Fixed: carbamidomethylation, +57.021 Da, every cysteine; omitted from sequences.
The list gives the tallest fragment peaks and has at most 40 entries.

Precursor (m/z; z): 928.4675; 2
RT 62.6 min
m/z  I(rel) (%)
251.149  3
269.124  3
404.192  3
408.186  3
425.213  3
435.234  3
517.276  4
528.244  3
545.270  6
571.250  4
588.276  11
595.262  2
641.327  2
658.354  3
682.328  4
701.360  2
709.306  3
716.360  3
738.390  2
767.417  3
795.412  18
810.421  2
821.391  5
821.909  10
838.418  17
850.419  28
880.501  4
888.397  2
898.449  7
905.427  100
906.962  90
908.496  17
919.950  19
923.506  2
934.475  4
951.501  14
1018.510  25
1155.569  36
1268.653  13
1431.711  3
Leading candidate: (carb)-LGPNYLHIPVNCPYR 0.99
Monoisotopic mass: 1854.9199 Da
Error: +0.3 ppm
From protein: Catalase (CAT, P04040)
Annotated peaks:
ion	m/z
y(3)	435.234
y(4)	595.262
y(5)	709.306
y(7)	905.427
y(8)	1018.510
y(9)	1155.569
y(10)	1268.653
y(11)	1431.711
y(11)^2	716.360
y(13)^2	821.909
y(14)^2	850.419
b(4)	425.213
b(5)	588.276
b(6)	701.360
b(7)	838.418
b(8)	951.501
y(7)-NH3	888.397
b(4)-NH3	408.186
b(5)-NH3	571.250
b(7)-NH3	821.391
b(8)-NH3	934.475
a(7)	810.421
a(8)	923.506
precursor-NH3^2	919.950
internal LH	251.149
internal GPN	269.124
internal PNYLHI	738.390

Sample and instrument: This one is from Homo sapiens. Sample details: strain: BT-474; material: cultured breast cancer cells; extract: full proteome, hydrophilic strong anion exchange fractionation; fraction: 3. Protease used: trypsin. Dissociation method: HCD.